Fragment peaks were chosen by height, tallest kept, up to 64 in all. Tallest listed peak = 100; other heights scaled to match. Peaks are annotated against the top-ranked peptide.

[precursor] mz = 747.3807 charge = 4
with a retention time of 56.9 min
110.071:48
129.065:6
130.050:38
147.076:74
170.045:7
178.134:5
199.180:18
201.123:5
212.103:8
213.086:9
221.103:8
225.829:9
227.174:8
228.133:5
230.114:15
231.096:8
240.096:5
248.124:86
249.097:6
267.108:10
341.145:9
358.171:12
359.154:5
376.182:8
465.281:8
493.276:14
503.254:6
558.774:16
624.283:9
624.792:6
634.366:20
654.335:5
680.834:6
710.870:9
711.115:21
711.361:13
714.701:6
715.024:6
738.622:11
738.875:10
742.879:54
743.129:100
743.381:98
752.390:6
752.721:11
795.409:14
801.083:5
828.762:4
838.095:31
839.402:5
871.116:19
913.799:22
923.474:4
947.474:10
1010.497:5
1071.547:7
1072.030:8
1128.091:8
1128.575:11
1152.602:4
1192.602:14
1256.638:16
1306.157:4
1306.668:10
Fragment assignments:
- 110.071: Imm-H
- 129.065: y1-H2O
- 130.050: y1-NH3
- 147.076: y1
- 199.180: a2
- 201.123: LS internal
- 227.174: b2
- 228.133: QV internal
- 230.114: y2-H2O
- 231.096: y2-NH3
- 248.124: y2
- 249.097: EH-H2O internal
- 267.108: EH internal
- 358.171: y3-H2O
- 359.154: y3-NH3
- 376.182: y3
- 465.281: a4
- 493.276: b4
- 558.774: b10++
- 680.834: b12++
- 714.701: b19+++
- 742.879: parent-H2O++++
- 743.129: parent-NH3++++
- 743.381: parent-NH3++++ iso1
- 752.390: b20+++
- 752.721: b20+++ iso1
- 795.409: b21+++
- 838.095: b22+++
- 871.116: b23+++
- 913.799: b24+++
- 923.474: b16++
- 947.474: b25+++
- 1071.547: b19++
- 1128.091: b20++
- 1192.602: b21++
- 1256.638: b22++
- 1306.157: b23++
- 1306.668: b23++ iso1
Assignment: LIEHPSSSHQMLSEIRPQAIEQVQTQ
Match confidence: probable, 90%
Mods: none | Chemical formula: C127H208N38O43S | Share of listed intensity explained: 79% | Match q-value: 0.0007 | Protein match: AT-rich interactive domain-containing protein 2 (ARID2, Q68CP9) | Residues: 467-492 | Measured neutral mass: 2985.494 Da | Termini: one end was not made by the enzyme | Stretches of unproven order: E3-H4, P5-Q10, M11-L12, S13-R16, P17-A19

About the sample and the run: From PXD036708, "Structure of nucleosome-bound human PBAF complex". The origin of the sample is Homo sapiens. Proteins were subjected to digestion with trypsin. Instrument: Q Exactive, HCD.